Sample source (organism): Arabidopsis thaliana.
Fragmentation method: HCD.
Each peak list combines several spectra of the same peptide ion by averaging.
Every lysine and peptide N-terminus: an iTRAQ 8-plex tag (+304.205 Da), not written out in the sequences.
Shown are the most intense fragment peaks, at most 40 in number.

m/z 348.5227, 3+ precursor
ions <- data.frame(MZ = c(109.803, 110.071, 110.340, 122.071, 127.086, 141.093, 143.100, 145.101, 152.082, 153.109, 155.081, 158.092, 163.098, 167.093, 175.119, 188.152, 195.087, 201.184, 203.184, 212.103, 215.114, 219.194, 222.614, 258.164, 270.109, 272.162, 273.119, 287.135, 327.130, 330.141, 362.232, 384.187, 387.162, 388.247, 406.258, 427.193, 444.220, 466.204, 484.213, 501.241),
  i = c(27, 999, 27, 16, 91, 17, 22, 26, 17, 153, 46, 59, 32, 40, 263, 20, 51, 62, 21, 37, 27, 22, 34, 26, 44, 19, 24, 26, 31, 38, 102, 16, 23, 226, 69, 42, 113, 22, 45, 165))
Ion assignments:
y1 +R: 175.119
y4 +PGD: 444.220
y4++: 222.614
y5 +G: 501.241
b1 +T: 406.258
b2++ +H: 272.162
y1-NH3: 158.092
y2-NH3: 273.119
y3-NH3: 330.141
y4-NH3: 427.193
y5-NH3: 484.213
internal GP-CO: 127.086
internal GP: 155.081
internal HG-CO: 167.093
internal HG: 195.087
internal GPG: 212.103
internal PGD: 270.109
internal GPGD: 327.130
imm(H): 110.071
Candidate sequences:
#1 THGPGDR: 99%
Calculated mass: 1042.5463 Da | Intensity explained: 70% | Cleavages seen: 4 of 6 | Protein: Cytochrome b6-f complex iron-sulfur subunit, chloroplastic (petC, Q9ZR03) | Residues: 121-127 | Order taken from the database: P4-D6